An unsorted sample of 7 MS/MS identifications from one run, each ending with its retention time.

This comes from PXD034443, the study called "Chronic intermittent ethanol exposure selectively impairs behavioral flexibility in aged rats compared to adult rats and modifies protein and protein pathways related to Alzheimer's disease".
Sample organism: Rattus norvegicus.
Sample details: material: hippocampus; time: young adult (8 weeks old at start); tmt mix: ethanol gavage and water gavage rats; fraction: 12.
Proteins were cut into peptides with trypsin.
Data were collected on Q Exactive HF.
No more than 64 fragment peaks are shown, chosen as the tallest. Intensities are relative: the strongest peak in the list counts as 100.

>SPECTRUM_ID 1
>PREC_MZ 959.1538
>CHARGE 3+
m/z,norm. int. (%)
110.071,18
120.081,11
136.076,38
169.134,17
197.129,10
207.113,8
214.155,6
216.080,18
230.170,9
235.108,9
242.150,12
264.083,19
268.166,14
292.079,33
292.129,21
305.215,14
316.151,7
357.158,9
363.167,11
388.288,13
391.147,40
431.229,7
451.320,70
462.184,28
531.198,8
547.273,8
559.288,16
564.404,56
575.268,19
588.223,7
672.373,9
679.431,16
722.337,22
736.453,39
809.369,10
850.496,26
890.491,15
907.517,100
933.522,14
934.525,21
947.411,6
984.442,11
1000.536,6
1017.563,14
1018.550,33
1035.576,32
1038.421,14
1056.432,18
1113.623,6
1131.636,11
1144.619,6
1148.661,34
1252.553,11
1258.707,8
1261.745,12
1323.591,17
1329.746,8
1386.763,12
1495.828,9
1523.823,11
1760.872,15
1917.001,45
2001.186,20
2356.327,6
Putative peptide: C[Carbamidomethyl]MVALFSSC[Carbamidomethyl]PVAYQILQGNGDLK[TMTpro], probability 99%
Annotated peaks: {"imm(F)": 120.081, "imm(Y)": 136.076, "internal PV-CO": 169.134, "internal PV": 197.129, "internal FS-CO": 207.113, "internal QI-CO": 214.155, "internal FS": 235.108, "internal QI": 242.150, "a2": 264.083, "internal PVA": 268.166, "b2": 292.079, "internal YQ": 292.129, "intact tag": 305.215, "internal C[Carbamidomethyl]PV": 357.158, "internal AYQ": 363.167, "b3": 391.147, "internal PVAY": 431.229, "y1": 451.320, "b4": 462.184, "a5": 547.273, "internal PVAYQ": 559.288, "y2": 564.404, "b5": 575.268, "internal PVAYQI": 672.373, "y3": 679.431, "b6": 722.337, "y4": 736.453, "b7": 809.369, "y5": 850.496, "y6-NH3": 890.491, "y6": 907.517, "y7-H2O": 1017.563, "y7-NH3": 1018.550, "y7": 1035.576, "b9-H2O": 1038.421, "b9": 1056.432, "y8-NH3": 1131.636, "y8": 1148.661, "b11": 1252.553, "y9": 1261.745, "b12": 1323.591}
Eluted at 99.2 min

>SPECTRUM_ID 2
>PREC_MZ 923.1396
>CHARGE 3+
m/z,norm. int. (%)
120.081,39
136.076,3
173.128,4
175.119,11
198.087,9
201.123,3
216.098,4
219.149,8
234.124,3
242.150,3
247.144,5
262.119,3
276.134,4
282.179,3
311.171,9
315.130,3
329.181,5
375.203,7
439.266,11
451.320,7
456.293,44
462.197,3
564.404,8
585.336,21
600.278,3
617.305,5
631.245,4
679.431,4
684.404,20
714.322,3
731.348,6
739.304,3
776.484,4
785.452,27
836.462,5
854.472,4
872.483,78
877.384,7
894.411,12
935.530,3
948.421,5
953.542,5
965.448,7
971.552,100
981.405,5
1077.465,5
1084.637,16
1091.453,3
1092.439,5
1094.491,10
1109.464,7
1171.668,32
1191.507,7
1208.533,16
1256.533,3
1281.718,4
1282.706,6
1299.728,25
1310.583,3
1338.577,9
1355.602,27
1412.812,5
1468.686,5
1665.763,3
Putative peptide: VFQGNANYAENFIQSIVSTVEPALR, probability 99%
Annotated peaks: {"imm(F)": 120.081, "imm(Y)": 136.076, "internal SI-CO": 173.128, "y1": 175.119, "internal QS-H2O": 198.087, "internal SI": 201.123, "internal QS": 216.098, "a2": 219.149, "internal NF-CO": 234.124, "internal IQ": 242.150, "b2": 247.144, "internal NF": 262.119, "internal FQ": 276.134, "internal PAL": 282.179, "internal IQS-H2O": 311.171, "internal AEN": 315.130, "internal IQS": 329.181, "b3": 375.203, "y4-NH3": 439.266, "y4": 456.293, "internal AENF": 462.197, "y5": 585.336, "b6-NH3": 600.278, "b6": 617.305, "y6": 684.404, "b7-NH3": 714.322, "b7": 731.348, "y7": 785.452, "y8-H2O": 854.472, "y8": 872.483, "b8-NH3": 877.384, "b8": 894.411, "b9-NH3": 948.421, "y9-H2O": 953.542, "b9": 965.448, "y9": 971.552, "b10-NH3": 1077.465, "y10": 1084.637, "b10": 1094.491, "y11": 1171.668, "b11-NH3": 1191.507, "b11": 1208.533, "y12-H2O": 1281.718, "y12-NH3": 1282.706, "y12": 1299.728, "b12-NH3": 1338.577, "b12": 1355.602, "y13": 1412.812, "b13": 1468.686, "b15-H2O": 1665.763}
Eluted at 106.6 min

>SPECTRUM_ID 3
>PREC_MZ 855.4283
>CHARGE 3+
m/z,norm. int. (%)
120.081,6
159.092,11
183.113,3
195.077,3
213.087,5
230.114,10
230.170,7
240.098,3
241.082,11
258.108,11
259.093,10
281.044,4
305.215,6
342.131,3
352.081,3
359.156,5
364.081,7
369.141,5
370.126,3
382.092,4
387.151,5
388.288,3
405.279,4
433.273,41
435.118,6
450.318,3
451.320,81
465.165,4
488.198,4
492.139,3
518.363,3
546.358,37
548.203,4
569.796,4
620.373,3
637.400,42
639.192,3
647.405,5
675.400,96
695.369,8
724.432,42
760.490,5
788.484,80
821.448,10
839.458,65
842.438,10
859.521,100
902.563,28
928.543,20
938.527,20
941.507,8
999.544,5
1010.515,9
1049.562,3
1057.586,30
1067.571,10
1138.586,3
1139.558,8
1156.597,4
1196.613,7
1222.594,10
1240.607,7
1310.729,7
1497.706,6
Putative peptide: [TMTpro]-QLELAC[Trioxidation]ETQEEVDSWK[TMTpro], probability 90%
Annotated peaks: {"imm(W)": 159.092, "internal TQ": 230.114, "internal QE-H2O": 240.098, "internal EE-H2O": 241.082, "internal QE": 258.108, "internal EE": 259.093, "internal C[Trioxidation]E": 281.044, "intact tag": 305.215, "internal AC[Trioxidation]E": 352.081, "internal ETQ": 359.156, "internal C[Trioxidation]ET-H2O": 364.081, "internal QEE-H2O": 369.141, "internal C[Trioxidation]ET": 382.092, "internal QEE": 387.151, "a1": 405.279, "b1": 433.273, "y1": 451.320, "internal ELAC[Trioxidation]": 465.165, "internal ETQE": 488.198, "a2": 518.363, "b2": 546.358, "y2-NH3": 620.373, "y2": 637.400, "a3": 647.405, "b3": 675.400, "y3": 724.432, "a4": 760.490, "b4": 788.484, "y4-H2O": 821.448, "y4": 839.458, "b5": 859.521, "y5": 938.527, "b6": 1010.515, "y6-H2O": 1049.562, "y6": 1067.571, "b7": 1139.558, "y7": 1196.613, "b8-H2O": 1222.594, "b8": 1240.607, "b10": 1497.706}
Eluted at 94.1 min

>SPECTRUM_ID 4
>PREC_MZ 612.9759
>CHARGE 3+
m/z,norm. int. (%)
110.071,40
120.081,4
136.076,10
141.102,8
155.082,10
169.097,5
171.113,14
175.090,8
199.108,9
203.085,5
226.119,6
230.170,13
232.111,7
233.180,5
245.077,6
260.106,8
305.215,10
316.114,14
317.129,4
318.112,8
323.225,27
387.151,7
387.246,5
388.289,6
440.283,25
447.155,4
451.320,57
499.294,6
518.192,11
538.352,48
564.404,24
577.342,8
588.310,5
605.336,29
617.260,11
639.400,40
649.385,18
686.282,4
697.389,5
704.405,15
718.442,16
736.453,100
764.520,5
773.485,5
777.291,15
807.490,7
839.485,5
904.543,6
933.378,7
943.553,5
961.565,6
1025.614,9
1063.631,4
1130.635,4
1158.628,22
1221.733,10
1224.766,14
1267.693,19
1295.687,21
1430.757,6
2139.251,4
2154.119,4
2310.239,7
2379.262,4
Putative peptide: MADEAVC[Carbamidomethyl]VGPAPTSK[TMTpro], probability 99%
Annotated peaks: {"internal PA-CO": 141.102, "internal GP": 155.082, "internal PA": 169.097, "internal AV": 171.113, "a2": 175.090, "internal PT": 199.108, "b2": 203.085, "internal GPA": 226.119, "internal VC[Carbamidomethyl]-CO": 232.111, "internal DE": 245.077, "internal VC[Carbamidomethyl]": 260.106, "intact tag": 305.215, "internal ADE": 316.114, "internal C[Carbamidomethyl]VG": 317.129, "b3": 318.112, "internal ADEA": 387.151, "b4": 447.155, "y1": 451.320, "b5": 518.192, "y2": 538.352, "b6": 617.260, "y3": 639.400, "y4-H2O": 718.442, "y4": 736.453, "b7": 777.291, "y5": 807.490, "y6": 904.543, "b9": 933.378, "y7-H2O": 943.553, "y7": 961.565}
Eluted at 51.8 min

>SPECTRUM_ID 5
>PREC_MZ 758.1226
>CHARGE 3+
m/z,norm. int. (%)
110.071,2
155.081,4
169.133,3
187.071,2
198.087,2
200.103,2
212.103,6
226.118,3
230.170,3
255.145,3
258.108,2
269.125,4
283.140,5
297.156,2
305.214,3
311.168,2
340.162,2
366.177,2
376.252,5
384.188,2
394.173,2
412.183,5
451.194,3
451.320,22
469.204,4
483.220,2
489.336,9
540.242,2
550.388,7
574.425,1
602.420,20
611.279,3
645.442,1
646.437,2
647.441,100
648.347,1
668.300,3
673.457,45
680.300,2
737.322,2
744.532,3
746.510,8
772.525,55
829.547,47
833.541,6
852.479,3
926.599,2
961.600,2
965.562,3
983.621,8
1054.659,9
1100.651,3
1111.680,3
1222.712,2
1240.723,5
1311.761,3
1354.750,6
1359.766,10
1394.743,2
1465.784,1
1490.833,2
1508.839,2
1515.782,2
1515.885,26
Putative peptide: [TMTpro]-ALLAVGPGAGEAQSVPVK[TMTpro], probability 99%
Annotated peaks: {"internal GP": 155.081, "internal GE": 187.071, "internal AQ": 200.103, "internal GPG": 212.103, "internal PGA": 226.118, "internal AGE": 258.108, "internal GPGA": 283.140, "intact tag": 305.214, "b1": 376.252, "internal PGAGE": 412.183, "y1": 451.320, "internal PGAGEA": 483.220, "b2": 489.336, "y2": 550.388, "a3": 574.425, "b3": 602.420, "y3": 647.441, "b4": 673.457, "a5": 744.532, "y4": 746.510, "b5": 772.525, "b6": 829.547, "y5": 833.541, "b7": 926.599, "y6": 961.600, "b8": 983.621, "b9": 1054.659, "b10": 1111.680, "b11-H2O": 1222.712, "b11": 1240.723, "b12": 1311.761, "b14-H2O": 1508.839}
Eluted at 80.1 min

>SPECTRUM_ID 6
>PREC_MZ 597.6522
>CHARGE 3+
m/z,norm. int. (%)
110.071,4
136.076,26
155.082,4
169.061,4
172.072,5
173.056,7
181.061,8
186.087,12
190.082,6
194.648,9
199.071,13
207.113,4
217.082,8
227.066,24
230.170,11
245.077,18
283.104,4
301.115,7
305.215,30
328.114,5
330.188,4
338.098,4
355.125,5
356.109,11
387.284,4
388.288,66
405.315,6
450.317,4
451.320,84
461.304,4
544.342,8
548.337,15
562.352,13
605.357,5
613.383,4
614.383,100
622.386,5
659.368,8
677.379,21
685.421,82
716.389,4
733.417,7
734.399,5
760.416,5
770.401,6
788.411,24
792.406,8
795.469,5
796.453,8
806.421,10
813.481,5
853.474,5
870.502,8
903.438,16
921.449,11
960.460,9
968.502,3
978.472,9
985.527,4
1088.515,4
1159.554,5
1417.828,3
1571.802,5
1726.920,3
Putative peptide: EDEK[TMTpro]DGQAYK[TMTpro], probability 99%
Annotated peaks: {"imm(Y)": 136.076, "internal DG": 173.056, "internal GQ": 186.087, "a2": 217.082, "b2-H2O": 227.066, "b2": 245.077, "internal DGQ": 301.115, "intact tag": 305.215, "b3-H2O": 356.109, "y1": 451.320, "internal EK[TMTpro]-H2O": 544.342, "internal K[TMTpro]D": 548.337, "internal EK[TMTpro]": 562.352, "internal K[TMTpro]DG": 605.357, "y2": 614.383, "internal DEK[TMTpro]-H2O": 659.368, "internal DEK[TMTpro]": 677.379, "y3": 685.421, "internal K[TMTpro]DGQ": 733.417, "internal EK[TMTpro]DG": 734.399, "b4-H2O": 788.411, "internal DEK[TMTpro]D": 792.406, "y4-H2O": 795.469, "y4-NH3": 796.453, "b4": 806.421, "y4": 813.481, "y5-NH3": 853.474, "y5": 870.502, "b5-H2O": 903.438, "b5": 921.449, "b6-H2O": 960.460, "y6-NH3": 968.502, "b6": 978.472, "y6": 985.527, "b7-H2O": 1088.515, "b8-H2O": 1159.554, "y7": 1417.828}
Eluted at 31.9 min

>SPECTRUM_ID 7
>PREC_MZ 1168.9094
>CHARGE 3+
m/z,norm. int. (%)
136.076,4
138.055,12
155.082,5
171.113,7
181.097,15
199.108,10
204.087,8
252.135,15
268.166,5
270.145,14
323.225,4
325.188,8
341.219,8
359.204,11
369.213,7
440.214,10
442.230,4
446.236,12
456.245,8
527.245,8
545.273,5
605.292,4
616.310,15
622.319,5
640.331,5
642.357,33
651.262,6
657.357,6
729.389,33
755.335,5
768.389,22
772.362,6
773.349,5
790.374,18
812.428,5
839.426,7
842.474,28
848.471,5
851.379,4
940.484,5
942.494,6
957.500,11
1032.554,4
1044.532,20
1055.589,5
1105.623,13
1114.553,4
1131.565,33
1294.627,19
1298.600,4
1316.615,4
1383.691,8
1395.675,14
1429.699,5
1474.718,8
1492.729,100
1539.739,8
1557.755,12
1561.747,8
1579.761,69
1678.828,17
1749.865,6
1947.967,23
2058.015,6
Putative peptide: SSPGLYNAPVQDSLQPTAVSPTYSSDISPVSPSR, probability 99%
Annotated peaks: {"imm(Y)": 136.076, "internal PG": 155.082, "internal GL": 171.113, "internal PT-H2O": 181.097, "internal PT": 199.108, "internal PTA-H2O": 252.135, "internal PGL": 268.166, "internal PTA": 270.145, "internal PVQ": 325.188, "y3": 359.204, "internal PTAV": 369.213, "internal PVQD": 440.214, "b5": 442.230, "y4": 446.236, "internal PTAVS": 456.245, "internal PVQDS": 527.245, "internal PGLYN": 545.273, "b6": 605.292, "internal PGLYNA": 616.310, "internal PVQDSL": 640.331, "y6": 642.357, "internal PTYSSD": 651.262, "y7": 729.389, "b8-H2O": 772.362, "b8-NH3": 773.349, "b8": 790.374, "y8": 842.474, "y9": 957.500, "y10": 1044.532, "b11": 1114.553, "y11": 1131.565, "y12": 1294.627, "b13-H2O": 1298.600, "b13": 1316.615, "y13": 1395.675, "b14": 1429.699, "y14-H2O": 1474.718, "y14": 1492.729, "b15-H2O": 1539.739, "b15": 1557.755, "y15-H2O": 1561.747, "y15": 1579.761, "y16": 1678.828, "y17": 1749.865, "y19": 1947.967, "y20-H2O": 2058.015}
Eluted at 81.4 min